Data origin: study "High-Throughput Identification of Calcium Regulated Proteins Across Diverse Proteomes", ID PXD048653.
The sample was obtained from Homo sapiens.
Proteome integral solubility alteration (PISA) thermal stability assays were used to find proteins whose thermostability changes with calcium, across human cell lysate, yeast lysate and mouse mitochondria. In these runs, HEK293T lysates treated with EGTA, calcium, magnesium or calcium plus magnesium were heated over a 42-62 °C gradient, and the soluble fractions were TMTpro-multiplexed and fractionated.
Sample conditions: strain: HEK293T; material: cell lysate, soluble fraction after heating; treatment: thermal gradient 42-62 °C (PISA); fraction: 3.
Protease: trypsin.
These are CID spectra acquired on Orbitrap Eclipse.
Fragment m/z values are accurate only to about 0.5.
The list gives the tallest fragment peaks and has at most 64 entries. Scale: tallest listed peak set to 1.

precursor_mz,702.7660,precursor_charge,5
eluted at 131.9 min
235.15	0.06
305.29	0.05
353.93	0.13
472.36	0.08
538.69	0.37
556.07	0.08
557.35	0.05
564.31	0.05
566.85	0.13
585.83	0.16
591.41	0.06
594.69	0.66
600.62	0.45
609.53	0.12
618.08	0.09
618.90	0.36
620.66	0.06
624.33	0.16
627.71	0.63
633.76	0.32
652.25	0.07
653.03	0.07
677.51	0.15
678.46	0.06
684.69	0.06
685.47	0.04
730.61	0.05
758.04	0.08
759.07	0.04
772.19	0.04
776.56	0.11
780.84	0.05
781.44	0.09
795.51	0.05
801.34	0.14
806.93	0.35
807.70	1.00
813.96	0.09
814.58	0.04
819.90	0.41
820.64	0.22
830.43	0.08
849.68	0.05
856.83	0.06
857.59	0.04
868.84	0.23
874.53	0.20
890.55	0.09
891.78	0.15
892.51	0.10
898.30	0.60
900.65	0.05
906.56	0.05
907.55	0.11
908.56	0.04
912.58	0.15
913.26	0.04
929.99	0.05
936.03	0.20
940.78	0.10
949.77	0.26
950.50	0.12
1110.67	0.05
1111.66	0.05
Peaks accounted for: no assignments
Rank 1: unknown
Observed mass: 3508.794 Da